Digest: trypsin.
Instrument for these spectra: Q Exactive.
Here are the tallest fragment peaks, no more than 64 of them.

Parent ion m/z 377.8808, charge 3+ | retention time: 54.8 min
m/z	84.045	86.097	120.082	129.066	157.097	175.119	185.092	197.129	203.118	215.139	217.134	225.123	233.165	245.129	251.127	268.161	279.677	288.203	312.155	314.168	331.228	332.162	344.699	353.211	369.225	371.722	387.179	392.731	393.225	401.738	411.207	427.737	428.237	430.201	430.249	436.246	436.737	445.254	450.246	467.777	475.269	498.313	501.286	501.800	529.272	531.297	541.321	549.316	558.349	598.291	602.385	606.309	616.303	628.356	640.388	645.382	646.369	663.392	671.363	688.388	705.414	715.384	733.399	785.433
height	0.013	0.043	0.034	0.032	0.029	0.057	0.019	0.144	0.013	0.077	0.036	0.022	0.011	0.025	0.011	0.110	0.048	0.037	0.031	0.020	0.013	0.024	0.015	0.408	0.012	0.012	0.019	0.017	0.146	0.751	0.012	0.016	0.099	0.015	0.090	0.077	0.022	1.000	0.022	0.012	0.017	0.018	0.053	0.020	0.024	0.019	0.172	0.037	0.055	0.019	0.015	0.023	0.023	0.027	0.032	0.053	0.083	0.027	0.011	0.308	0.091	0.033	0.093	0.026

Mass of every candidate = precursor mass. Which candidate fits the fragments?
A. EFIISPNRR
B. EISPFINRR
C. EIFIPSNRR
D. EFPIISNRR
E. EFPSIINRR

B
b and y ions matched: 3 for A, 8 for B, 4 for C, 3 for D and 4 for E.

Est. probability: 99%
Peak assignments:
mz,ion
84.045,E-18 immonium
86.097,L/I immonium
120.082,F immonium
157.097,int(SP-28)
175.119,y1
185.092,int(SP)
215.139,a2
217.134,int(PF-28)
225.123,b2-18
245.129,int(PF)
268.161,y6(3+)
279.677,y4(2+)
312.155,b3-18
332.162,int(SPF)
344.699,y5-17(2+)
353.211,y5(2+)
393.225,y6-17(2+)
401.738,y6(2+)
428.237,y3-17
436.246,y7-18(2+)
436.737,y7-17(2+)
445.254,y7(2+)
501.800,y8(2+)
541.321,y4-17
558.349,y4
628.356,int(PFINR)
688.388,y5-17
705.414,y5